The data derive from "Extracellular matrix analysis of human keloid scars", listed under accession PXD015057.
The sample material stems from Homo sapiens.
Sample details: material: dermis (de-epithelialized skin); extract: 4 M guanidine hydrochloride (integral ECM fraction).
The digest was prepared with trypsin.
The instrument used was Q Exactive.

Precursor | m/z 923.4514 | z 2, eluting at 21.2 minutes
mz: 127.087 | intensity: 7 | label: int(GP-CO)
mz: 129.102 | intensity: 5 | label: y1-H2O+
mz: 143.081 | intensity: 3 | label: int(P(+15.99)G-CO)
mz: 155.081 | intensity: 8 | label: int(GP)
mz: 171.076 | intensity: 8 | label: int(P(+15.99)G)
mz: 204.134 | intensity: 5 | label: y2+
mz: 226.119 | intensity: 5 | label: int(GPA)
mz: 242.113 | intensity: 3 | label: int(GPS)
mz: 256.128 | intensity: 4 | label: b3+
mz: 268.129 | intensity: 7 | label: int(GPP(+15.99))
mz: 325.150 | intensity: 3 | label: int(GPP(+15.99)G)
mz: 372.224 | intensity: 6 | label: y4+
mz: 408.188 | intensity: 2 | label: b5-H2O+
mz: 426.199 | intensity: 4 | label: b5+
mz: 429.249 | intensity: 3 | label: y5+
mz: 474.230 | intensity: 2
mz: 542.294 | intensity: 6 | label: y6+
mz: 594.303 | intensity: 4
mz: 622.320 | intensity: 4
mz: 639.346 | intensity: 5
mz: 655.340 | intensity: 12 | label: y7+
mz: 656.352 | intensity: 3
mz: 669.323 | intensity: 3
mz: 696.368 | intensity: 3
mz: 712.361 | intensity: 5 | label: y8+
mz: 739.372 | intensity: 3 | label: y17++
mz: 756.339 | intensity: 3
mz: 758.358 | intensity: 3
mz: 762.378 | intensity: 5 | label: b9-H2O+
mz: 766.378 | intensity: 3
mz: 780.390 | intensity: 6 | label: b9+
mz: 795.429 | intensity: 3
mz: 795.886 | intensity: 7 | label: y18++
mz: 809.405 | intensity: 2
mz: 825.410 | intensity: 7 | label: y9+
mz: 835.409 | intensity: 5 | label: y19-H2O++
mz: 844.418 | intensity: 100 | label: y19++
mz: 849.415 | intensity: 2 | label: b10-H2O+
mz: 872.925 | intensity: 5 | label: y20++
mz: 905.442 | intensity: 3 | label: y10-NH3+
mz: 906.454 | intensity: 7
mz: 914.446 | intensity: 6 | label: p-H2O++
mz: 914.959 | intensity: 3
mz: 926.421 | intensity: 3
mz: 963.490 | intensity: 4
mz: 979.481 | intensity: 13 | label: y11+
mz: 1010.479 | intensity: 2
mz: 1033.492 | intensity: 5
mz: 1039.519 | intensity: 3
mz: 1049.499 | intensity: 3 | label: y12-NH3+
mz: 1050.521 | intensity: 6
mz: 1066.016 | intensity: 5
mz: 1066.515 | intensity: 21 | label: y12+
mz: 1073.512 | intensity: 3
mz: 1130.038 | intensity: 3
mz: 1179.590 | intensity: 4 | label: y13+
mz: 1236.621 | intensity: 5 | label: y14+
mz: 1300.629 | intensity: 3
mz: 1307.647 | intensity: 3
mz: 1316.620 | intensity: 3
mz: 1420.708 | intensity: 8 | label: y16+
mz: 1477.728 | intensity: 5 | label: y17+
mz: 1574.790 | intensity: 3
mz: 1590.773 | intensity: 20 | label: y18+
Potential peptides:
* TGPP(+15.99)GPSGISGPP(+15.99)GP(+15.99)P(+15.99)GPAGK	0.50
* TGPP(+15.99)GPSGISGP(+15.99)P(+15.99)GPP(+15.99)GPAGK	0.25
The site of the modification is ambiguous.